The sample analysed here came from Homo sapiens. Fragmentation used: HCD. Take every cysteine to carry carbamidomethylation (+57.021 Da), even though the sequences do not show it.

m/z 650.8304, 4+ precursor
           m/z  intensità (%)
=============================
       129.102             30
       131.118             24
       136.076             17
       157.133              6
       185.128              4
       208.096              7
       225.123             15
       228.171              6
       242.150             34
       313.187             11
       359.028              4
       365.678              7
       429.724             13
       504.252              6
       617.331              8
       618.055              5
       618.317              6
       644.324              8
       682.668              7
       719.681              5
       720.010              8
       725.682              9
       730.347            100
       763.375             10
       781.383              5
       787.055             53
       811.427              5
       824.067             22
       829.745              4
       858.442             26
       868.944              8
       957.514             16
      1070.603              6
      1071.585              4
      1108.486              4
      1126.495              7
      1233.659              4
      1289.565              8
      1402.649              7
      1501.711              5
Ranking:
1. LQALEDGHDTSSIYLVKPENTNR, probability 99%
Calculated mass: 2599.2878 Da
Precursor error: +1.8 ppm
Bond coverage: 14 of 22
Protein: Angiopoietin-related protein 2 (ANGPTL2, Q9UKU9)
Taxon: Homo sapiens
Residues the ladder does not order: G7-H8, T10-I13, P18-E19, N20-R23
Fragment matches: 136.076: imm. Y, 157.133: int(AL-28), 185.128: int(AL), 225.123: b2-17, 228.171: int(VK), 242.150: b2, 313.187: b3, 365.678: y6^2, 429.724: y7^2, 504.252: y4, 617.331: y10^2, 644.324: y17^3, 682.668: y18^3, 725.682: y19^3, 730.347: y6, 763.375: y20^3, 787.055: y21^3, 811.427: y14^2, 829.745: y22^3, 858.442: y7, 868.944: y15^2, 957.514: y8, 1070.603: y9, 1233.659: y10